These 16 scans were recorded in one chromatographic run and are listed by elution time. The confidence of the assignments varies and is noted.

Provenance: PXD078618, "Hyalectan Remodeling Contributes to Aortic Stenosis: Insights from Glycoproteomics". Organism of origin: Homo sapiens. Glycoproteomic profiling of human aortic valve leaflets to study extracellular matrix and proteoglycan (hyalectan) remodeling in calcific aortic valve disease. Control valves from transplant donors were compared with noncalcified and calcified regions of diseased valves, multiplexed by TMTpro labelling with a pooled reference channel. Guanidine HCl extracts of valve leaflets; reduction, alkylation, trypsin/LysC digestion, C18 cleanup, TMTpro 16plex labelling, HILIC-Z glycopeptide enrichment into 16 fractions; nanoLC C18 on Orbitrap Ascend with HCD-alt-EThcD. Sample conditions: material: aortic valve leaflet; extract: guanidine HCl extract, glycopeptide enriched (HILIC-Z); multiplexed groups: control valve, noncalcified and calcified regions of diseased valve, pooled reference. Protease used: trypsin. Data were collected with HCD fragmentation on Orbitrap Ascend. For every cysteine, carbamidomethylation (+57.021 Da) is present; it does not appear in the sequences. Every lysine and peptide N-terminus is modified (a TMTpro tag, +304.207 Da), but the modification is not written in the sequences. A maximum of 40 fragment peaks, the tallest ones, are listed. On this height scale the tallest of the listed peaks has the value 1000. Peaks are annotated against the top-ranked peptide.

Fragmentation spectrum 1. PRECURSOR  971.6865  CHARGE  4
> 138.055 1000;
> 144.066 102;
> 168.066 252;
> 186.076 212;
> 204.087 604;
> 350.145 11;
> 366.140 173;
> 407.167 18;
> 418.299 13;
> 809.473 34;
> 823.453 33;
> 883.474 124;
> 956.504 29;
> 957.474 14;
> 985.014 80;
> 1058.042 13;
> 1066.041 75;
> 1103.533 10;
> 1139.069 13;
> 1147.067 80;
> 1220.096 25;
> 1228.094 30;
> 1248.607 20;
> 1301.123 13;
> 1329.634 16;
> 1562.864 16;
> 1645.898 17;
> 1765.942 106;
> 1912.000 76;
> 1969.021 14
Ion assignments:
- 418.30: b1 +L
- 809.47: b4 +YLD
- 138.06: oxonium HexNAc fragment
- 144.07: oxonium HexNAc fragment
- 168.07: oxonium HexNAc-2H2O
- 186.08: oxonium HexNAc-H2O
- 204.09: oxonium HexNAc
- 366.14: oxonium HexHexNAc
- 883.47: Y1++
- 956.50: Y1+Fuc++
- 985.01: Y2++
- 1058.04: Y2+Fuc++
- 1066.04: Y3++
- 1147.07: Y4++
- 1228.09: Y5++
- 1562.86: Y0
- 1765.94: Y1
- 1912.00: Y1+Fuc
- 1969.02: Y2
Possible peptides:
1. LYLDHNNLTR, glycosylated (about 2321 Da of glycan, composition uncertain) (prob. 90%)

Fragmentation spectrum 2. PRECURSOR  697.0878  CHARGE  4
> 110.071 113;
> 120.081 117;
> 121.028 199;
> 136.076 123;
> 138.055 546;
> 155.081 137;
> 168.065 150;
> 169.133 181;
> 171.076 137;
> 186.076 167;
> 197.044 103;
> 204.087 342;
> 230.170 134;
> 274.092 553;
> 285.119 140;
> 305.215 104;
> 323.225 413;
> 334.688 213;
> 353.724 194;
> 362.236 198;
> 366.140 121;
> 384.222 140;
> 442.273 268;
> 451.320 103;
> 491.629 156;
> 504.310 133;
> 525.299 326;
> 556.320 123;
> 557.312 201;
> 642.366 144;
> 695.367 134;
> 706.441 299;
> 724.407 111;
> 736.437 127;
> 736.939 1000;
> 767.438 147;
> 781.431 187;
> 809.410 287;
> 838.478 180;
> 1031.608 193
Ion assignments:
- 451.32: y1 +K
- 706.44: y4 +PSA
- 353.72: y4++
- 1031.61: y7 +PEV
- 442.27: b1 +H
- 334.69: b3++ +PE
- 767.44: b4 +V
- 384.22: b4++
- 138.06: oxonium HexNAc fragment
- 168.07: oxonium HexNAc-2H2O
- 186.08: oxonium HexNAc-H2O
- 204.09: oxonium HexNAc
- 274.09: oxonium NeuAc-H2O
- 366.14: oxonium HexHexNAc
- 491.63: Y0+++
- 736.94: Y0++
- 838.48: Y1++
- 110.07: Imm-H
- 305.22: whole tag
Possible peptides:
1. HPEVPS[+1312.4552]AK (prob. 90%)

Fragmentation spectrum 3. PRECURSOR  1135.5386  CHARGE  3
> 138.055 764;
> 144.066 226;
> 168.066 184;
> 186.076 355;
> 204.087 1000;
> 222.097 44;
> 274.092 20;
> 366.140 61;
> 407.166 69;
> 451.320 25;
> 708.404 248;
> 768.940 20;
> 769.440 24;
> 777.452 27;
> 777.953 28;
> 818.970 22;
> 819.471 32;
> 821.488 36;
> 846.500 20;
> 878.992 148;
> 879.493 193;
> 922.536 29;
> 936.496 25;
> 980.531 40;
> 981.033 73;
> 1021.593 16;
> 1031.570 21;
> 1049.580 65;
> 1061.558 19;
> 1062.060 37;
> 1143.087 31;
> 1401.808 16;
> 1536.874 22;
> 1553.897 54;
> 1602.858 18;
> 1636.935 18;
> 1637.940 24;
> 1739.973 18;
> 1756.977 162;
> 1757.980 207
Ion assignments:
- 451.32: y1 +K
- 708.40: y3 +PC
- 821.49: y4 +L
- 922.54: y5 +T
- 846.50: b6
- 138.06: oxonium HexNAc fragment
- 144.07: oxonium HexNAc fragment
- 168.07: oxonium HexNAc-2H2O
- 186.08: oxonium HexNAc-H2O
- 204.09: oxonium HexNAc
- 366.14: oxonium HexHexNAc
- 777.45: Y0++
- 878.99: Y1++
- 980.53: Y2++
- 1061.56: Y3++
- 1553.90: Y0
- 1756.98: Y1
- 777.95: Y0++ isotope
- 879.49: Y1++ isotope
- 981.03: Y2++ isotope
- 1062.06: Y3++ isotope
- 1757.98: Y1 isotope
Possible peptides:
1. GGNVTLPCK, glycosylated (about 1851 Da of glycan, composition uncertain) (prob. 90%)

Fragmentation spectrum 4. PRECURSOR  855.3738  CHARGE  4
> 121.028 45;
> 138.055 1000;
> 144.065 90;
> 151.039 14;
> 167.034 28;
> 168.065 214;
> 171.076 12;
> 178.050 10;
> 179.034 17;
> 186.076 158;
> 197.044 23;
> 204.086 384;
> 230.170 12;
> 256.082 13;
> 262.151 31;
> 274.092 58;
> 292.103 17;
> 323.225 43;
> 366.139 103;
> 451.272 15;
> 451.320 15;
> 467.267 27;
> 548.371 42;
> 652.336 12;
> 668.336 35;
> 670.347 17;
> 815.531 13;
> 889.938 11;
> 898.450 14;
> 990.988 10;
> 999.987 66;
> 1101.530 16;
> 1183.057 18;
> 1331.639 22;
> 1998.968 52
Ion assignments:
- 262.15: y2 +SR
- 668.34: y6
- 1101.53: y10
- 138.06: oxonium HexNAc fragment
- 144.07: oxonium HexNAc fragment
- 168.07: oxonium HexNAc-2H2O
- 186.08: oxonium HexNAc-H2O
- 204.09: oxonium HexNAc
- 366.14: oxonium HexHexNAc
- 898.45: Y0++
- 999.99: Y1++
- 1998.97: Y1
Possible peptides:
1. FENQTGFPPPDSR, glycosylated (about 1623 Da of glycan, composition uncertain) (prob. 90%)

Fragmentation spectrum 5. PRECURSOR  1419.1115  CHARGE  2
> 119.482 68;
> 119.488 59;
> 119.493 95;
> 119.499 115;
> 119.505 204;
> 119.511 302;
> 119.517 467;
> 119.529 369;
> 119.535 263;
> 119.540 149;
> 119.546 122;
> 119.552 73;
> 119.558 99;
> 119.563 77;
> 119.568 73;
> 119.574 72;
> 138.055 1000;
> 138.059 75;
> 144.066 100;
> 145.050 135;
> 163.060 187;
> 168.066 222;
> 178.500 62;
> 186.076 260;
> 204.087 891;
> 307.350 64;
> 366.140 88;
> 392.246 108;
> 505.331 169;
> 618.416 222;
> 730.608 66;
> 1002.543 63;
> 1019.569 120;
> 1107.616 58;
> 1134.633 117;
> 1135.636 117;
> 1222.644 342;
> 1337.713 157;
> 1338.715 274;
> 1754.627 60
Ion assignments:
- 392.25: b1 +S
- 505.33: b2 +I
- 618.42: b3 +I
- 1019.57: b7
- 1002.54: b7-NH3
- 138.06: oxonium HexNAc fragment
- 144.07: oxonium HexNAc fragment
- 168.07: oxonium HexNAc-2H2O
- 186.08: oxonium HexNAc-H2O
- 204.09: oxonium HexNAc
- 366.14: oxonium HexHexNAc
- 1134.63: Y0
- 1337.71: Y1
- 1135.64: Y0 isotope
Possible peptides:
1. SIIN[+1702.5813]ATDP (prob. 90%)

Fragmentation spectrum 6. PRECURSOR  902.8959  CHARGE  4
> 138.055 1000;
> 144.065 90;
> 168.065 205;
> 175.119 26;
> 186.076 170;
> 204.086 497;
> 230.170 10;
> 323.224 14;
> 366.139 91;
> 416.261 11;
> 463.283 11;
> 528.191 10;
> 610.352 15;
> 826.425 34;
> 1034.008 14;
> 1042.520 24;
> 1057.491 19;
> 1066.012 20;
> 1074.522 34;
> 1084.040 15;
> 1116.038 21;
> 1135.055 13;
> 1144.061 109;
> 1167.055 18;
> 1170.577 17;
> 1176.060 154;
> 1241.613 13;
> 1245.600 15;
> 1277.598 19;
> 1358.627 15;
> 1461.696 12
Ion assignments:
- 175.12: y1 +R
- 416.26: y3 +QI
- 463.28: b2 +GT
- 610.35: b3 +F
- 826.43: b5 +TD
- 1057.49: b7 +CA
- 1170.58: b8 +L
- 1241.61: b9 +A
- 1074.52: y9-NH3
- 138.06: oxonium HexNAc fragment
- 144.07: oxonium HexNAc fragment
- 168.07: oxonium HexNAc-2H2O
- 186.08: oxonium HexNAc-H2O
- 204.09: oxonium HexNAc
- 366.14: oxonium HexHexNAc
- 528.19: oxonium Hex2HexNAc
- 1176.06: Y1++
- 1277.60: Y2++
- 1358.63: Y3++
Possible peptides:
1. GTFTDCALAN[+1460.5288]M[+15.9949]TEQIR (prob. 90%)

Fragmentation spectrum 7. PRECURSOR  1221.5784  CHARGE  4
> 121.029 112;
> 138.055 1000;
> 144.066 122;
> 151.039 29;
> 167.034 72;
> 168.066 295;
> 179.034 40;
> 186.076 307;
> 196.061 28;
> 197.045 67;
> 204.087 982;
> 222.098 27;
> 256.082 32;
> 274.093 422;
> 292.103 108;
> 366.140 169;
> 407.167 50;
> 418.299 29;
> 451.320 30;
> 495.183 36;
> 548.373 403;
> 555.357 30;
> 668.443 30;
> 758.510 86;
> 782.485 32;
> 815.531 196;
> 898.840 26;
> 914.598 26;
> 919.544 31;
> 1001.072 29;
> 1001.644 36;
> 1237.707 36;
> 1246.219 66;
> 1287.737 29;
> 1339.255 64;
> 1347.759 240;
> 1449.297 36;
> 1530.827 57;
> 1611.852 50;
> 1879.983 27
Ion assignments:
- 451.32: y1 +K
- 548.37: y2 +P
- 758.51: y4 +PL
- 815.53: y5 +G
- 914.60: y6 +V
- 418.30: b1 +L
- 555.36: b2 +H
- 668.44: b3 +I
- 782.49: b4 +N
- 919.54: b5 +H
- 138.06: oxonium HexNAc fragment
- 144.07: oxonium HexNAc fragment
- 168.07: oxonium HexNAc-2H2O
- 186.08: oxonium HexNAc-H2O
- 204.09: oxonium HexNAc
- 274.09: oxonium NeuAc-H2O
- 292.10: oxonium NeuAc
- 366.14: oxonium HexHexNAc
- 898.84: Y1+++
- 1246.22: Y0++
- 1347.76: Y1++
- 1449.30: Y2++
Possible peptides:
1. LHINHNNLTESVGPLPK plus an N-glycan near 2392 Da; its composition is open (prob. 90%)

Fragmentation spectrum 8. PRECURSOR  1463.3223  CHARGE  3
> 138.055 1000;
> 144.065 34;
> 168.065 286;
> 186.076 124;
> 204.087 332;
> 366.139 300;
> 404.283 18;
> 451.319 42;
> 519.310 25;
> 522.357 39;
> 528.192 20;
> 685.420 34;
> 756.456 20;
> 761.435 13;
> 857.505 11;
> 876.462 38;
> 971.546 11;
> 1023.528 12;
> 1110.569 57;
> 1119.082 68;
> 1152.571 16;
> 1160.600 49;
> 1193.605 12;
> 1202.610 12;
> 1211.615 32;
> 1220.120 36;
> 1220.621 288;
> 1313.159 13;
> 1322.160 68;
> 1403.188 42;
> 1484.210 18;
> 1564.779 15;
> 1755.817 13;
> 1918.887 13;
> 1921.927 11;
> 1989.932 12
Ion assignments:
- 451.32: y1 +K
- 522.36: y2 +A
- 685.42: y3 +Y
- 756.46: y4 +A
- 857.51: y5 +T
- 971.55: y6 +N
- 404.28: b1 +V
- 519.31: b2 +D
- 761.44: b4 +LE
- 876.46: b5 +D
- 1023.53: b6 +F
- 1152.57: b7 +E
- 138.06: oxonium HexNAc fragment
- 144.07: oxonium HexNAc fragment
- 168.07: oxonium HexNAc-2H2O
- 186.08: oxonium HexNAc-H2O
- 204.09: oxonium HexNAc
- 366.14: oxonium HexHexNAc
- 528.19: oxonium Hex2HexNAc
- 1119.08: Y0++
- 1220.62: Y1++
- 1322.16: Y2++
- 1403.19: Y3++
- 1484.21: Y4++
Possible peptides:
1. VDLEDFEN[+2149.7666]NTAYAK picked at isotope +1 (prob. 90%)

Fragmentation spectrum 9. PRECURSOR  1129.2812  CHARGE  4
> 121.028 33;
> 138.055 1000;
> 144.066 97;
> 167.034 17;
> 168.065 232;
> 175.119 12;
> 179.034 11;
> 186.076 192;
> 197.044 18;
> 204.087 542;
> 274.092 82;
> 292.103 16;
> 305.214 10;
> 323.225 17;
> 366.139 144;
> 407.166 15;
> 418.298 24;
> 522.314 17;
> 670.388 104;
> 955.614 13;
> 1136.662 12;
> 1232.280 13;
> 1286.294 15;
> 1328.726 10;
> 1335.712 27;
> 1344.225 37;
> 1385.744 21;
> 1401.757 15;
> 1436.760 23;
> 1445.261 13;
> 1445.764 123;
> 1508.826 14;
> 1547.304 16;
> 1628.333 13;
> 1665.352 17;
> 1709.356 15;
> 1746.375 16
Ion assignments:
- 175.12: y1 +R
- 522.31: y4 +PHL
- 418.30: b1 +L
- 1136.66: b8
- 1508.83: b12
- 138.06: oxonium HexNAc fragment
- 144.07: oxonium HexNAc fragment
- 168.07: oxonium HexNAc-2H2O
- 186.08: oxonium HexNAc-H2O
- 204.09: oxonium HexNAc
- 366.14: oxonium HexHexNAc
- 1344.23: Y0++
- 1445.76: Y1++
- 1547.30: Y2++
- 1628.33: Y3++
- 1709.36: Y4++
- 305.21: whole tag
Possible peptides:
1. LGLSFNSISAVDNGSLANTPHLR with an N-glycan of about 1826 Da, composition not settled, taking the precursor as the M+1 isotope peak (prob. 90%)

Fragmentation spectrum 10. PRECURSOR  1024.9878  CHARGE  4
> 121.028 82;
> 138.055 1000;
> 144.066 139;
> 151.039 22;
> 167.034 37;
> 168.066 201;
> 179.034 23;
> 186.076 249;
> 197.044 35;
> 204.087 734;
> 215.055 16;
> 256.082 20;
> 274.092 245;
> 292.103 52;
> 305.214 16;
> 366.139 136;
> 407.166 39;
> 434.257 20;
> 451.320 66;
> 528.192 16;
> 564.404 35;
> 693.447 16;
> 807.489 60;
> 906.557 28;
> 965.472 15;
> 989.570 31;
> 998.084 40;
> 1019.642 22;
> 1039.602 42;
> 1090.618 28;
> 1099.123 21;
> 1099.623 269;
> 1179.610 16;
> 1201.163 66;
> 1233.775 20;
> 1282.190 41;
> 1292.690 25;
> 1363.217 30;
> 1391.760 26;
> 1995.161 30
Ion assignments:
- 451.32: y1 +K
- 564.40: y2 +L
- 693.45: y3 +E
- 807.49: y4 +N
- 906.56: y5 +V
- 1019.64: y6 +L
- 1233.78: y8 +TL
- 434.26: b1 +E
- 138.06: oxonium HexNAc fragment
- 144.07: oxonium HexNAc fragment
- 168.07: oxonium HexNAc-2H2O
- 186.08: oxonium HexNAc-H2O
- 204.09: oxonium HexNAc
- 274.09: oxonium NeuAc-H2O
- 292.10: oxonium NeuAc
- 366.14: oxonium HexHexNAc
- 528.19: oxonium Hex2HexNAc
- 998.08: Y0++
- 1099.62: Y1++
- 1201.16: Y2++
- 1282.19: Y3++
- 1363.22: Y4++
- 1995.16: Y0
- 305.21: whole tag
Possible peptides:
1. EVN[+2100.7615]DTLLVNELK picked at isotope +1 (prob. 90%)

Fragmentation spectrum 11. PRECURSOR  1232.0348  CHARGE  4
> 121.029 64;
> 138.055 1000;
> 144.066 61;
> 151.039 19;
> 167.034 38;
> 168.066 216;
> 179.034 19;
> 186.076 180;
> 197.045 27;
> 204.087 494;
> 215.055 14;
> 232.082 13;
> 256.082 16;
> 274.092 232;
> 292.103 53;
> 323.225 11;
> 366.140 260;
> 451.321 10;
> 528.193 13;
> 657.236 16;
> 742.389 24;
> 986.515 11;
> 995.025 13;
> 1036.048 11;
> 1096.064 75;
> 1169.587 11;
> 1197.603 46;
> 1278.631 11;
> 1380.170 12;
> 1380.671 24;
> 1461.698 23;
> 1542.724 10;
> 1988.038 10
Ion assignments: -
Possible peptides: unassigned

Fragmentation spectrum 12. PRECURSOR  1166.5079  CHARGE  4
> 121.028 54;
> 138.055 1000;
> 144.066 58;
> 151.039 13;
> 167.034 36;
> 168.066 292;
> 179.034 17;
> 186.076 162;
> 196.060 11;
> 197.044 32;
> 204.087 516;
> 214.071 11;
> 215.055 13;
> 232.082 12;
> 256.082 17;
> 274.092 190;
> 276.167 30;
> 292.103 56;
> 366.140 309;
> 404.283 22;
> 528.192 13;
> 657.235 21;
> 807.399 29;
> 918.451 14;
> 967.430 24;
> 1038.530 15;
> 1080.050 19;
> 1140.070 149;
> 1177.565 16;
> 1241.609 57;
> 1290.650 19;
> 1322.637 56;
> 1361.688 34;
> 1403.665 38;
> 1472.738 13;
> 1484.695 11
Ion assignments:
- 276.17: y2 +TR
- 404.28: b1 +V
- 807.40: b4 +CQD
- 967.43: b5 +C
- 1177.57: b7 +PL
- 1290.65: b8 +L
- 1361.69: b9 +A
- 138.06: oxonium HexNAc fragment
- 144.07: oxonium HexNAc fragment
- 168.07: oxonium HexNAc-2H2O
- 186.08: oxonium HexNAc-H2O
- 204.09: oxonium HexNAc
- 274.09: oxonium NeuAc-H2O
- 292.10: oxonium NeuAc
- 366.14: oxonium HexHexNAc
- 528.19: oxonium Hex2HexNAc
- 657.24: oxonium HexHexNAcNeuAc
- 1038.53: Y0++
- 1140.07: Y1++
- 1241.61: Y2++
- 1322.64: Y3++
- 1403.67: Y4++
- 1484.70: Y5++
Possible peptides:
1. VCQDCPLLAPLNDTR with an N-glycan of about 2587 Da, composition not settled (prob. 90%)

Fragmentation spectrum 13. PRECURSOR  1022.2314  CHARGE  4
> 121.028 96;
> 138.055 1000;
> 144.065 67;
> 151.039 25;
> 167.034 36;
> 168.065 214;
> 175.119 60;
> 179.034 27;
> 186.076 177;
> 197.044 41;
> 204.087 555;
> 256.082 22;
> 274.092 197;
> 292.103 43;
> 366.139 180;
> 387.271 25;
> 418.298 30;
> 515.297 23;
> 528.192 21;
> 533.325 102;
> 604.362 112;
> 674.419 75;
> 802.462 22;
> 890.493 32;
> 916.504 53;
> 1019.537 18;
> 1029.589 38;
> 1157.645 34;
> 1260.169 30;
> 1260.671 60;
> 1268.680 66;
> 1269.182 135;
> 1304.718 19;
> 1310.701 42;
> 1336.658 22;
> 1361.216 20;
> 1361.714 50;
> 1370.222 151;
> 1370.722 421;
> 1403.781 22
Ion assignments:
- 175.12: y1 +R
- 387.27: y3 +LV
- 674.42: y6 +STV
- 890.49: y8 +TD
- 1019.54: y9 +E
- 418.30: b1 +L
- 533.33: b2 +D
- 604.36: b3 +A
- 802.46: b5 +PT
- 916.50: b6 +N
- 1029.59: b7 +L
- 1157.65: b8 +Q
- 1304.72: b9 +F
- 1403.78: b10 +V
- 1361.71: y12-H2O
- 138.06: oxonium HexNAc fragment
- 144.07: oxonium HexNAc fragment
- 168.07: oxonium HexNAc-2H2O
- 186.08: oxonium HexNAc-H2O
- 204.09: oxonium HexNAc
- 274.09: oxonium NeuAc-H2O
- 292.10: oxonium NeuAc
- 366.14: oxonium HexHexNAc
- 528.19: oxonium Hex2HexNAc
- 1268.68: Y0++
- 1370.22: Y1++
- 1269.18: Y0++ isotope
- 1370.72: Y1++ isotope
Possible peptides:
1. LDAPTNLQFVN[+1548.5448]ETDSTVLVR picked at isotope +1 (prob. 90%)

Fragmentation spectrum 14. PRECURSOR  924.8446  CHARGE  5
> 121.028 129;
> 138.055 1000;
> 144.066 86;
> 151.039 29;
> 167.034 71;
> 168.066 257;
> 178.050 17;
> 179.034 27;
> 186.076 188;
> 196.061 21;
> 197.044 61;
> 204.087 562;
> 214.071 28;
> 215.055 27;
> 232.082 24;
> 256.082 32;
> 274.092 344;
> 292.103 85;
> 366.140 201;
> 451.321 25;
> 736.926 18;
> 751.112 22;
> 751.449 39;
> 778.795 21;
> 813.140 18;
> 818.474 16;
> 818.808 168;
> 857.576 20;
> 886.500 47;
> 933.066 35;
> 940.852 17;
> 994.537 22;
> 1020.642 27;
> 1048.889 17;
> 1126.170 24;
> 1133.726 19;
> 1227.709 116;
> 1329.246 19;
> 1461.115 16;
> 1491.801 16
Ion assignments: -
Possible peptides: not identified

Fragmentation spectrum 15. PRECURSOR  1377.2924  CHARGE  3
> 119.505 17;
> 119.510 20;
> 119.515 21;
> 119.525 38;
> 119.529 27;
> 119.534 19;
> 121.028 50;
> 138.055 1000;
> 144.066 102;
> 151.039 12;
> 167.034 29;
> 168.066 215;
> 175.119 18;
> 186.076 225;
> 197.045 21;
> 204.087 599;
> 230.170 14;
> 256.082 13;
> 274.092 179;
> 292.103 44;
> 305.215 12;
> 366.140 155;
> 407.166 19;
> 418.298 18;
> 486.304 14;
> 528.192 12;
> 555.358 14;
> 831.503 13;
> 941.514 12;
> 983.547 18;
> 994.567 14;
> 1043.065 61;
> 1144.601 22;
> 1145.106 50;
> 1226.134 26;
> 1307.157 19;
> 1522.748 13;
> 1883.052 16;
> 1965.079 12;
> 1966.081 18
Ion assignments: -
Possible peptides: not identified

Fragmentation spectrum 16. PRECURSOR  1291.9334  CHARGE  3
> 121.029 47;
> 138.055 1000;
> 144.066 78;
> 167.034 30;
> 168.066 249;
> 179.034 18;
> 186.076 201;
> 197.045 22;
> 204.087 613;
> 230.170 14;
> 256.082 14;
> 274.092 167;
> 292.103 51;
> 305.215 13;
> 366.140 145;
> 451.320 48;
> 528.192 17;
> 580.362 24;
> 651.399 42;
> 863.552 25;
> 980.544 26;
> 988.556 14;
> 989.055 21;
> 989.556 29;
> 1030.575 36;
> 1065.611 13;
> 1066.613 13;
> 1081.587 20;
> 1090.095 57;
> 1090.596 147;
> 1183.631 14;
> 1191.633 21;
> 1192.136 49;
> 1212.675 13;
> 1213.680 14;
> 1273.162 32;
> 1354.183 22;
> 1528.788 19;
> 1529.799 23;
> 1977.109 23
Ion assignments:
- 451.32: y1 +K
- 580.36: y2 +E
- 651.40: y3 +A
- 863.55: y5 +LV
- 1065.61: y7 +SD
- 1212.68: y8 +F
- 138.06: oxonium HexNAc fragment
- 144.07: oxonium HexNAc fragment
- 168.07: oxonium HexNAc-2H2O
- 186.08: oxonium HexNAc-H2O
- 204.09: oxonium HexNAc
- 274.09: oxonium NeuAc-H2O
- 292.10: oxonium NeuAc
- 366.14: oxonium HexHexNAc
- 528.19: oxonium Hex2HexNAc
- 988.56: Y0++
- 1090.10: Y1++
- 1191.63: Y2++
- 305.22: whole tag
- 989.06: Y0++ isotope
- 989.56: Y0++ 2nd isotope
- 1066.61: y7 isotope
- 1090.60: Y1++ isotope
- 1192.14: Y2++ isotope
- 1213.68: y8 isotope
Possible peptides:
1. NMTLFSDLVAEK, glycosylated (about 1898 Da of glycan, composition uncertain) (prob. 90%)